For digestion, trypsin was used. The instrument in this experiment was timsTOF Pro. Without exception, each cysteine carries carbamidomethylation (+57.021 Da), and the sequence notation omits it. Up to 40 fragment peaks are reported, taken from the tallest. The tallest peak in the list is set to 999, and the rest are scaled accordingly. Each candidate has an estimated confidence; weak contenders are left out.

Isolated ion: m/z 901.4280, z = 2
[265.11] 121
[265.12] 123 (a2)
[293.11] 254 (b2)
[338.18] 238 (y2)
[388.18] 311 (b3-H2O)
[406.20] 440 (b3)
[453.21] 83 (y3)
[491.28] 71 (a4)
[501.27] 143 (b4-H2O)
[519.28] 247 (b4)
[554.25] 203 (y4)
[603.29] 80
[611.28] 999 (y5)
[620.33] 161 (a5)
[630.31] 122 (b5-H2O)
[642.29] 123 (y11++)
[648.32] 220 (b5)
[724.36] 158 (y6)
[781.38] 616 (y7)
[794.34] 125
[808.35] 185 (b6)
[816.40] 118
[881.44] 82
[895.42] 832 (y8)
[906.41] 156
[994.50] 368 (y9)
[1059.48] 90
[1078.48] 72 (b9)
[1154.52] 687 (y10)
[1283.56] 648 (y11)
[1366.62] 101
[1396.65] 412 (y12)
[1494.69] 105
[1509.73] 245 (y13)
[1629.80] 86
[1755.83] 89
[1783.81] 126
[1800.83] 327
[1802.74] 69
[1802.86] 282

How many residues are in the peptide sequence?
Number of residues: 15.

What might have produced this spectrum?
EYLLECVNGIGTDYR
P(correct): 99%

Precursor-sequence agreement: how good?
The m/z calculates to 901.4249, so the error is +3.4 ppm.

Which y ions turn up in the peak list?
y2, y3, y4, y5, y6, y7, y8, y9, y10, y11, y12 and y13.